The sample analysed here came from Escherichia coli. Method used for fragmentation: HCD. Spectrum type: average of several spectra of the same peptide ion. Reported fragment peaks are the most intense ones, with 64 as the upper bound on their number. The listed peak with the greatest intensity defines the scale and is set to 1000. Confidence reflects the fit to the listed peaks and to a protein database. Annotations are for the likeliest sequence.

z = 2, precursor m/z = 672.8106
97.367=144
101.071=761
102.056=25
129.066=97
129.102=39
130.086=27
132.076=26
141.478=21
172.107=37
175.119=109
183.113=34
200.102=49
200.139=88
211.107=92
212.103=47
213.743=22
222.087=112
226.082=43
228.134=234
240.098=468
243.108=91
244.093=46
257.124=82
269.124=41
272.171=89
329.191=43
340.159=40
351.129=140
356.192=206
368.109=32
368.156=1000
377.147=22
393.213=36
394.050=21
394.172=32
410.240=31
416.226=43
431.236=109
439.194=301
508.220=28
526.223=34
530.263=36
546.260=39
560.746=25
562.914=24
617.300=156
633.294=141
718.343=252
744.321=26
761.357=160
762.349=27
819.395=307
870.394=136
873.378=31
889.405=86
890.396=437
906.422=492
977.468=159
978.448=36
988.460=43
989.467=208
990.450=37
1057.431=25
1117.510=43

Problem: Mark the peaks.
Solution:
175.119  y1+
272.171  y2+
329.191  y3+
416.226  y4+
530.263  y5+
617.300  y6+
718.343  y7+
819.395  y8+
906.422  y9+
977.468  y10+
240.098  b2+
368.156  b3+
439.194  b4+
526.223  b5+
889.405  y9-NH3+
222.087  b2-H2O+
351.129  b3-NH3+
508.220  b5-H2O+
212.103  a2+
340.159  a3+
172.107  int. QA-CO
200.102  int. QA
257.124  int. QQ
101.071  imm. Q

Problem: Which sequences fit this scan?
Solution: Q(-17.03)QQASTTSNSGPR
Posterior probability: 0.99
Lower-ranked matches: none found